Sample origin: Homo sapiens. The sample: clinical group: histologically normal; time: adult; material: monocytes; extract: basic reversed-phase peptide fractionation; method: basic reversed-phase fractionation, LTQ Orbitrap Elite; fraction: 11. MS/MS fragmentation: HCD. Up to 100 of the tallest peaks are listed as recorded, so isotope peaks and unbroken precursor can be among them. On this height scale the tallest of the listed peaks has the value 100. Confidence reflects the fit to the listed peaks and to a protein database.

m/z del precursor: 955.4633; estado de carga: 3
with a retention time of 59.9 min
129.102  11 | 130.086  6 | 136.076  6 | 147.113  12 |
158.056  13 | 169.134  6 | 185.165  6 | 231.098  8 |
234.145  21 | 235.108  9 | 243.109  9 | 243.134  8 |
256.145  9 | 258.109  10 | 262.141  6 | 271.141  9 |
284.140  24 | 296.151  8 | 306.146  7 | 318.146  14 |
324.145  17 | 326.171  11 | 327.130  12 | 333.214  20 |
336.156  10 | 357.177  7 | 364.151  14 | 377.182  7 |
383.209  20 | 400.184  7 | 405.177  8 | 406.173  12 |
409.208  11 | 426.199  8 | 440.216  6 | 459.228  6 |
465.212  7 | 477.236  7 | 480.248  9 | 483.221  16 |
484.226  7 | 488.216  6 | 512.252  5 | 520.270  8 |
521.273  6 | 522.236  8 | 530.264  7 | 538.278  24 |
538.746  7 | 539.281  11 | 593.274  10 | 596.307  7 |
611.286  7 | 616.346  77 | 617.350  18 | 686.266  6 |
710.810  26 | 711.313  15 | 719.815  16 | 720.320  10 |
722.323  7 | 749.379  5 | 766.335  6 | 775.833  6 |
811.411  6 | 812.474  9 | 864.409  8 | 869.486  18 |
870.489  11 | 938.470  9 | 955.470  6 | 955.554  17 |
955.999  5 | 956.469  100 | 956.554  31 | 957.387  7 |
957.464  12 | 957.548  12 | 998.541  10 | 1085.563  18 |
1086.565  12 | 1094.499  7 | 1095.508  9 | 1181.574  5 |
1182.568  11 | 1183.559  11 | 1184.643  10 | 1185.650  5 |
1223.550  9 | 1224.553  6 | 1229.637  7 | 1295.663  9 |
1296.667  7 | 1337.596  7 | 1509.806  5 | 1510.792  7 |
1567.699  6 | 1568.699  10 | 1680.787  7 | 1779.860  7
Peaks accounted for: 129.102 is y1-H2O, 130.086 is y1-NH3, 147.113 is y1, 231.098 is int(TE), 234.145 is y2, 243.134 is int(EL), 256.145 is int(PW-CO), 284.140 is int(PW), 296.151 is a2, 324.145 is b2, 327.130 is int(PND), 333.214 is y3, 383.209 is int(VPW), 440.216 is int(LPND), 483.221 is b8(2+), 520.270 is b4-H2O, 538.278 is b4, 538.746 is b9-H2O(2+), 539.281 is b4+i, 616.346 is y5, 617.350 is y5+i, 686.266 is int(PNDTEE), 710.810 is b12-H2O(2+), 711.313 is b12-H2O(2+)+i, 719.815 is b12(2+), 720.320 is b12(2+)+i, 749.379 is b6, 775.833 is b13-NH3(2+), 812.474 is y7, 864.409 is b7, 869.486 is y8, 870.489 is y8+i, 955.470 is p(3+), 998.541 is y9, 1085.563 is y10, 1086.565 is y10+i, 1094.499 is b9, 1095.508 is b9+i, 1184.643 is y11, 1185.650 is y11+i, 1223.550 is b10, 1224.553 is b10+i, 1337.596 is b11, 1509.806 is y14-H2O, 1510.792 is y14-NH3, 1567.699 is b13, 1568.699 is b13+i, 1680.787 is b14
Putative IDs:
  HWTLPNDTEENTELVSEGPVPWVSK | 99%
PTMs: none; Precursor mass error: +0.6 ppm; Bond coverage: 19 of 24; Protein's organism: Homo sapiens; Observed mass: 2863.368 Da